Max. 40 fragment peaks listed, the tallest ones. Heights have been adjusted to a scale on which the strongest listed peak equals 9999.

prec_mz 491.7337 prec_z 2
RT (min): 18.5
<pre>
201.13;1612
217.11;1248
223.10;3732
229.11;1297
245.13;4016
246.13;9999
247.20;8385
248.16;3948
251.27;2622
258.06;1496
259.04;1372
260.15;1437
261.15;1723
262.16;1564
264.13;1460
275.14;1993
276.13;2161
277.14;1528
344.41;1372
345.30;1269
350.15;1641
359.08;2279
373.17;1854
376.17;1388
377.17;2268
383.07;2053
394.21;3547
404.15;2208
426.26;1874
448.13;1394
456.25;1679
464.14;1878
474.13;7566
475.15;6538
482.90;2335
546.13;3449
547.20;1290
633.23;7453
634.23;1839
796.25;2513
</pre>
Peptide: DAYSAASAAR, 0.99
Mods: none
Chemical formula: C40H63N13O16
Mass error: +1.3 ppm
Protein: Uncharacterized protein YbfG (ybfG, O31447)
Position in protein: 368-377
Protein's organism: Bacillus subtilis
Order not fixed by the main ion series: D1-A2, S7-A8, A9-R10
Labelled peaks:
<pre>
201.13;1612 <none>
217.11;1248 <none>
223.10;3732 <none>
229.11;1297 <y2-NH3 or y5-H2O 2+>
245.13;4016 <none>
246.13;9999 <y2>
247.20;8385 <none>
248.16;3948 <none>
251.27;2622 <none>
258.06;1496 <none>
259.04;1372 <none>
260.15;1437 <none>
261.15;1723 <none>
262.16;1564 <none>
264.13;1460 <none>
275.14;1993 <none>
276.13;2161 <none>
277.14;1528 <none>
344.41;1372 <none>
345.30;1269 <none>
350.15;1641 <b3>
359.08;2279 <none>
373.17;1854 <none>
376.17;1388 <none>
377.17;2268 <none>
383.07;2053 <none>
394.21;3547 <none>
404.15;2208 <y4>
426.26;1874 <none>
448.13;1394 <none>
456.25;1679 <none>
464.14;1878 <none>
474.13;7566 <none>
475.15;6538 <y5>
482.90;2335 <prec-H2O 2+>
546.13;3449 <y6>
547.20;1290 <y6 13C>
633.23;7453 <y7>
634.23;1839 <y7 13C>
796.25;2513 <y8>
</pre>

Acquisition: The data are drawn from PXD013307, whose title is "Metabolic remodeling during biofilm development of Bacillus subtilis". The sample material stems from Bacillus subtilis subsp. subtilis NCIB 3610 = ATCC 6051 = DSM 10. Proteins were cut into peptides with trypsin. Note that fragmentation was by HCD. Fragment m/z values are accurate only to about 0.5.